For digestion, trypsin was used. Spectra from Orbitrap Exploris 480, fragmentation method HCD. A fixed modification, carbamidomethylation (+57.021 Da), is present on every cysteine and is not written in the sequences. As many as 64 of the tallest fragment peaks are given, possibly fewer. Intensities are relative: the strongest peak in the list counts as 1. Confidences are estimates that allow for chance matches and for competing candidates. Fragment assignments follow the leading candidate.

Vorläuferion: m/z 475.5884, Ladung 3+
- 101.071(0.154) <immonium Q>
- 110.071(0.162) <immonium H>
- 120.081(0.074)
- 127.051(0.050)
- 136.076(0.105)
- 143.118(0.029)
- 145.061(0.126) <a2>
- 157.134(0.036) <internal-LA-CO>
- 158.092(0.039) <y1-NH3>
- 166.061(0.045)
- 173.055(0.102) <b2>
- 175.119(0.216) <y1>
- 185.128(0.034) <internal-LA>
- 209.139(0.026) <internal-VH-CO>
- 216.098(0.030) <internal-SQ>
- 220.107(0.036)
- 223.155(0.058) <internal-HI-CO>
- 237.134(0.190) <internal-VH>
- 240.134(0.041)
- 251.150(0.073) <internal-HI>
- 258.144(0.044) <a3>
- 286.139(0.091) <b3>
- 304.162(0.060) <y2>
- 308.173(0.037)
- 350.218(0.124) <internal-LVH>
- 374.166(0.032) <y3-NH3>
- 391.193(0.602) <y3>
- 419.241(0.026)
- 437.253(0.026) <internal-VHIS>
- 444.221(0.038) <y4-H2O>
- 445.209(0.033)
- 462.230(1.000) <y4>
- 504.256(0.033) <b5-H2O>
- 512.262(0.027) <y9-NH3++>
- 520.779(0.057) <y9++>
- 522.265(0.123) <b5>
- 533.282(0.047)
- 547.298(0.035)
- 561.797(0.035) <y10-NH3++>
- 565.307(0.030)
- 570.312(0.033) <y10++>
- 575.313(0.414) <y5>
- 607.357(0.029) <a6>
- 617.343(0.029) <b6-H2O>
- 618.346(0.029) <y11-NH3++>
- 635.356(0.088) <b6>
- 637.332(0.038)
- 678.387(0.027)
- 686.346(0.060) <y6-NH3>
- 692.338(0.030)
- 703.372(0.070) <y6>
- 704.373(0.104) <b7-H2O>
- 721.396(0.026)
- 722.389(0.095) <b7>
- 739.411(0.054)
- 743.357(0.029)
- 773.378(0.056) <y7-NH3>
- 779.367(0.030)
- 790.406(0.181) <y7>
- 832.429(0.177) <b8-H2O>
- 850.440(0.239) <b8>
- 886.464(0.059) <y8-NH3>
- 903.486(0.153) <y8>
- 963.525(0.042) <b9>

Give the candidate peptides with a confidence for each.
DGLVHISQLASER
Confidence: firm
Also possible: none

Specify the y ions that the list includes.
y1, y2, y3, y4, y5, y6, y7, y8, y9 and y10.